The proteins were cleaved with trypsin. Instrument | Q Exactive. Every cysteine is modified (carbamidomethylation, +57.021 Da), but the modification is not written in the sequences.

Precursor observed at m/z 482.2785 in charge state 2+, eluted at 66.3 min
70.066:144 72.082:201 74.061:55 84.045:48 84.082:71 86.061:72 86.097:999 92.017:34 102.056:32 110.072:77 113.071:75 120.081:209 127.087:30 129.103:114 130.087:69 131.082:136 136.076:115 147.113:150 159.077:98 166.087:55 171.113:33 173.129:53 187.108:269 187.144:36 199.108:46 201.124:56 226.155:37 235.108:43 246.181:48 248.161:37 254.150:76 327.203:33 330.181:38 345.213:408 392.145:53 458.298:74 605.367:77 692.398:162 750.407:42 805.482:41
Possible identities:
1. GTLSFLPTK: very high, 99%
Molecular formula: C45H74N10O13 | Theoretical neutral mass: 962.5437 Da | Precursor mass error: -1.3 ppm | Intensity explained: 72% | Bonds covered: 7 of 8 | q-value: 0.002 | Observed mass: 962.542 Da | Residues whose order the peaks leave open: G1-T2
What each peak is:
70.066: imm(P)
74.061: imm(T)
84.082: imm(K-NH3)
86.097: imm(L/I)
120.081: imm(F)
129.103: y1-H2O
130.087: y1-NH3
131.082: a2
147.113: y1
159.077: b2
171.113: int. PT-CO
173.129: int. LS-CO
199.108: int. PT
201.124: int. LS
235.108: int. SF
248.161: y2
254.150: b3-H2O
327.203: y3-H2O
345.213: y3
458.298: y4
605.367: y5
692.398: y6
805.482: y7